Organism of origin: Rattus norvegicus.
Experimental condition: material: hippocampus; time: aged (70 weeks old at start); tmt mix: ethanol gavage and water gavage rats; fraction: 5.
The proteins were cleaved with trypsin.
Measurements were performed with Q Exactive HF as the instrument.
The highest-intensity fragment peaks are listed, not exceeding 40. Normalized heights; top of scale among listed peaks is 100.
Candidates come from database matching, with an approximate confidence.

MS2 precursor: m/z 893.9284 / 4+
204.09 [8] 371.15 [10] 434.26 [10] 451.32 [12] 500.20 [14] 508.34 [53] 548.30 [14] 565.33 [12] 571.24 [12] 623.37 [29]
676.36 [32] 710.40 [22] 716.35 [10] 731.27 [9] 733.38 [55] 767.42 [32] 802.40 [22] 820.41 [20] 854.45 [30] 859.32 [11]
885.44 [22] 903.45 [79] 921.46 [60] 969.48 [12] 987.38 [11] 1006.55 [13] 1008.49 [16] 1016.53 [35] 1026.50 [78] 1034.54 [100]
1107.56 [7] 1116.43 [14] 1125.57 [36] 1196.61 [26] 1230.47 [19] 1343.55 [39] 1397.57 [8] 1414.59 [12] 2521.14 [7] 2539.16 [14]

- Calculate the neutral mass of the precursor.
  The value is 3571.684 Da, the product of (m/z − 1.00728) and 4.

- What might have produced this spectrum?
  [TMTpro]-ENQGSTLPGSEEAC[Carbamidomethyl]QQENLAVGDSGSDGK[TMTpro]
Conf.: 0.99
Could also be: n/a

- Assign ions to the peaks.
  - b7+, 1034.54
- b6-H2O+, 903.45
- y8+, 1026.50
- b6+, 921.46
- b4+, 733.38
- y2+, 508.34
- y9+, 1125.57
- b7-H2O+, 1016.53
- y5+, 767.42
- b3+, 676.36
- y6+, 854.45
- y3+, 623.37
- y10+, 1196.61
- y4+, 710.40
- b5-H2O+, 802.40
- b5+, 820.41
- y8-H2O+, 1008.49
- b2+, 548.30
- PGSEE internal, 500.20
- y22+, 2539.16
- a7+, 1006.55
- y1+, 451.32
- y7+, 969.48
- PGSEEA internal, 571.24
- b4-NH3+, 716.35
- b1+, 434.26
- PGSE internal, 371.15
- y9-H2O+, 1107.56
- y22-H2O+, 2521.14

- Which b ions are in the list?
  b1, b2, b3, b4, b5, b6 and b7.

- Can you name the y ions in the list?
  y1, y2, y3, y4, y5, y6, y7, y8, y9, y10 and y22.

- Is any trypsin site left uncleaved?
  None present.